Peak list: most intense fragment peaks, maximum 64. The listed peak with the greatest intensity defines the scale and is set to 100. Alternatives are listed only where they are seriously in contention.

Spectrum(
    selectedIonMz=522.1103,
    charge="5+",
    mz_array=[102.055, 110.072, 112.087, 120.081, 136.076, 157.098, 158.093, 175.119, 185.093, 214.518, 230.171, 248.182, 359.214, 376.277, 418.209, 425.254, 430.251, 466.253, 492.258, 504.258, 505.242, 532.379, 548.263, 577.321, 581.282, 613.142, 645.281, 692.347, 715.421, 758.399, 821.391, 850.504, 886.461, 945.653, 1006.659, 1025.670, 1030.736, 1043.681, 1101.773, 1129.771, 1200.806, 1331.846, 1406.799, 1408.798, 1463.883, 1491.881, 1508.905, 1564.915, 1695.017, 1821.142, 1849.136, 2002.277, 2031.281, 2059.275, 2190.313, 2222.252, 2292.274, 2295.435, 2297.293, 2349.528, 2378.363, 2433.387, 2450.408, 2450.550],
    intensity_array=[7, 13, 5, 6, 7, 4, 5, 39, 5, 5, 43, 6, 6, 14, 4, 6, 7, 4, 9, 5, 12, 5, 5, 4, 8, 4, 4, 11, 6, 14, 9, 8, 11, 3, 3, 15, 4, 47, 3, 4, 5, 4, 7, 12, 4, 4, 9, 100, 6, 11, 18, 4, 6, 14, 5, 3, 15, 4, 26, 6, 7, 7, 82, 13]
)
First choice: (tmt)-K(tmt)NK(tmt)AAMC(cam)K(tmt)PLMQNR
Chance of being right: 0.99
PTMs: a TMT 6/10/11-plex tag on the N-terminus, a TMT 6/10/11-plex tag on K1, a TMT 6/10/11-plex tag on K3, carbamidomethylation on C7 and a TMT 6/10/11-plex tag on K8; Molecular formula: C101[13C]16H204N28[15N]4O27S3; Calculated monoisotopic mass: 2605.5154 Da; Error: -0.1 ppm; Intensity explained: 25%; Backbone bonds with an ion: 8 of 13; Protein: Zinc finger MYM-type protein 3 (ZMYM3, Q14202); Position in protein: 829-842; Taxon: Homo sapiens; Stretches of unproven order: K1-A4, P9-L10, Q12-N13
What each peak is: 175.119 (y1 +R) | 548.263 (y4 +MQN) | 758.399 (y6 +PL) | 1129.771 (b4) | 1200.806 (b5 +A) | 1331.846 (b6 +M) | 1491.881 (b7 +C(cam)) | 1849.136 (b8 +K(tmt)) | 2059.275 (b10 +PL) | 2190.313 (b11 +M) | 158.093 (y1-NH3) | 1030.736 (a3) | 1101.773 (a4) | 1463.883 (a7) | 1821.142 (a8) | 2031.281 (a10) | 112.087 (immonium R-NH3) | 230.171 (cleaved tag)

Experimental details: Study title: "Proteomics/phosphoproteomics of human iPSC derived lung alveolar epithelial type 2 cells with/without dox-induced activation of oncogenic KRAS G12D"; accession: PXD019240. The origin of the sample is Homo sapiens. The sample: strain: iPSC line with NKX2-1 GFP and SFTPC tdTomato reporters; material: iPSC-derived alveolar epithelial type 2 cells; genotype: doxycycline-inducible KRAS G12D in AAVS1; extract: whole proteome; tmt mix: doxycycline vs vehicle. Proteins were digested with trypsin. Run on Q Exactive HF-X. Peaks come from MaxQuant's processed lists, in which most multiply charged fragments are given as 1+.